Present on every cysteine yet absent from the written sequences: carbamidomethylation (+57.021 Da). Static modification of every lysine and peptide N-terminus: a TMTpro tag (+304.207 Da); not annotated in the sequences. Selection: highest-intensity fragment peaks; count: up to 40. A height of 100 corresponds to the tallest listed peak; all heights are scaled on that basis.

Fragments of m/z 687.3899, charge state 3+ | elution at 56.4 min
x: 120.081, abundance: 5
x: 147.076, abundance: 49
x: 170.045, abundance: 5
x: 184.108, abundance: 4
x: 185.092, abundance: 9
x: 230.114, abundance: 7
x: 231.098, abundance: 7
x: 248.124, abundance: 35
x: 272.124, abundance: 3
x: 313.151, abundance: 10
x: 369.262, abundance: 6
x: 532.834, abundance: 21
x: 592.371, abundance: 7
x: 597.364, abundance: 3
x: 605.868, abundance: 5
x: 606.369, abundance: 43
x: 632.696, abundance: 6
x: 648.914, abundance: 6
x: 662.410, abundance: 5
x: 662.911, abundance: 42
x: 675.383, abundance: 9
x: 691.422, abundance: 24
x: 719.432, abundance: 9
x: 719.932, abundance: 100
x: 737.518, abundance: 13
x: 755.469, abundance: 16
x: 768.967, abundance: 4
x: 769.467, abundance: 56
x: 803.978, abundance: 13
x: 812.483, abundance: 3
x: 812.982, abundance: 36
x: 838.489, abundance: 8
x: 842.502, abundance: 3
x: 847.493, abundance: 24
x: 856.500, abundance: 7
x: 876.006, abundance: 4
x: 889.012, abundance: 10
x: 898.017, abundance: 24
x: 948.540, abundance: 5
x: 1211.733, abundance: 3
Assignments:
imm(F) 120.081
y1 147.076
y2-H2O 230.114
y2-NH3 231.098
y2 248.124
b1++ 369.262
b4++ 532.834
b5-H2O++ 597.364
b5++ 606.369
b6++ 662.911
b7++ 691.422
b8++ 719.932
b1 737.518
b9++ 769.467
b10-H2O++ 803.978
b10++ 812.982
b11-H2O++ 847.493
b11++ 856.500
b12-H2O++ 898.017
b13-H2O++ 948.540
b5 1211.733
Shortlist:
* KPTEFIGGVSSTTQ - confident
Mods: only the fixed ones | Formula: C79[13C]14H152N18[15N]4O29 | Calculated mass: 2059.1447 Da | Cleavages seen: 11 of 13 | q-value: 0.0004 | Source protein: Band 4.1-like protein 3 (Epb41l3, Q9WV92) | Organism: Mus musculus | Cleavage: one end was not made by the enzyme | Order not fixed by the main ion series: P2-E4

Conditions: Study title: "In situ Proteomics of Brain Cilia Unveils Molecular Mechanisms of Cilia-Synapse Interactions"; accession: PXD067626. Sample species: Mus musculus. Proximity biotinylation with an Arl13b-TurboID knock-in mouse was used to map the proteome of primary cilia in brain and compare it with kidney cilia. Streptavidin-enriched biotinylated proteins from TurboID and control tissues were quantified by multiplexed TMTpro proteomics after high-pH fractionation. The sample: extract: streptavidin-enriched biotinylated proteins; fraction: fraction 8. Proteins were subjected to digestion with trypsin. The method of fragmentation was HCD.